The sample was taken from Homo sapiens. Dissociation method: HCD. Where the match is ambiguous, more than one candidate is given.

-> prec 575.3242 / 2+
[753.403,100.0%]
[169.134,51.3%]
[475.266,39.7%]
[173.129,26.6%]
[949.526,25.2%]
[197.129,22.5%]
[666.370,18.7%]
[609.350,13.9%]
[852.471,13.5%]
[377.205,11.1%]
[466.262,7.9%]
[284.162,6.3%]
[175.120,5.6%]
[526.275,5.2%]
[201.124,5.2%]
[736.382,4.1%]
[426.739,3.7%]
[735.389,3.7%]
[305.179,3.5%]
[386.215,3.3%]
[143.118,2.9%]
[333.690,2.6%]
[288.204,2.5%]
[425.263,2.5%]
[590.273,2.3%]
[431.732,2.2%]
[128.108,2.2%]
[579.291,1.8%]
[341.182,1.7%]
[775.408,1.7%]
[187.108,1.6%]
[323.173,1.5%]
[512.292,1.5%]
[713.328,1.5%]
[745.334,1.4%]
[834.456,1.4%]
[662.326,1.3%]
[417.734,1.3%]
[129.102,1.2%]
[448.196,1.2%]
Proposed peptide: TVPVSGPSHLR [confident]
Modifications: none; Precursor mass error: +3.2 ppm; Intensity explained: 93%; Cleavages seen: 9 of 10; Protein's organism: Homo sapiens; Observed mass: 1148.634 Da; Stretches of unproven order: T1-V2
Peak labels:
[753.403,100.0%] y7
[169.134,51.3%] internal VP-28
[475.266,39.7%] y9(2+)
[173.129,26.6%] a2
[949.526,25.2%] y9
[197.129,22.5%] internal VP
[666.370,18.7%] y6
[609.350,13.9%] y5
[852.471,13.5%] y8
[377.205,11.1%] y7(2+)
[466.262,7.9%] b5-18
[284.162,6.3%] internal PVS
[175.120,5.6%] y1
[526.275,5.2%] ?
[201.124,5.2%] b2
[736.382,4.1%] y7-17
[426.739,3.7%] y8(2+)
[735.389,3.7%] y7-18
[305.179,3.5%] y5(2+)
[386.215,3.3%] ?
[143.118,2.9%] ?
[333.690,2.6%] y6(2+)
[288.204,2.5%] y2
[425.263,2.5%] y3
[590.273,2.3%] ?
[431.732,2.2%] ?
[128.108,2.2%] ?
[579.291,1.8%] ?
[341.182,1.7%] internal PVSG
[775.408,1.7%] ?
[187.108,1.6%] internal VS
[323.173,1.5%] ?
[512.292,1.5%] y4
[713.328,1.5%] ?
[745.334,1.4%] ?
[834.456,1.4%] y8-18
[662.326,1.3%] ?
[417.734,1.3%] y8-18(2+)
[129.102,1.2%] ?
[448.196,1.2%] ?